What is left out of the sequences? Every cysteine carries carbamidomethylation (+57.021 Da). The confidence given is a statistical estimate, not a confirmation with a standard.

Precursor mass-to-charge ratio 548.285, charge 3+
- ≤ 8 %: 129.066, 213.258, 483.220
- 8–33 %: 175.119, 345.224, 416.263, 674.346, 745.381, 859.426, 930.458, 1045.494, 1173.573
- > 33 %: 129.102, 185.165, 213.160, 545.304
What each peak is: 175.119 y1+ +R, 345.224 y3+ +AV, 416.263 y4+ +A, 545.304 y5+ +E, 674.346 y6+ +E, 745.381 y7+ +A, 859.426 y8+ +N, 930.458 y9+ +A, 1045.494 y10+ +D, 213.160 b2+ +IV, 185.165 a2+
First choice: IVEQKDANAEEAAVR - confident, 99%
Explained intensity: 84% | Cleavages seen: 10 of 14 | From protein: Bifunctional protein GlmU (glmU, A0AAD3ZY69) | Residues: 159-173 | Neutral mass: 1641.833 Da | Order not shown by the fragments: I1-V2, E3-K5, A13-V14

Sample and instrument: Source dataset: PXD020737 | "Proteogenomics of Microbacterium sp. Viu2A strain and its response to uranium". The origin of the sample is Microbacterium sp. Recorded for this sample: strain: Viu2A. Digested with trypsin. Spectra were acquired on Q Exactive HF.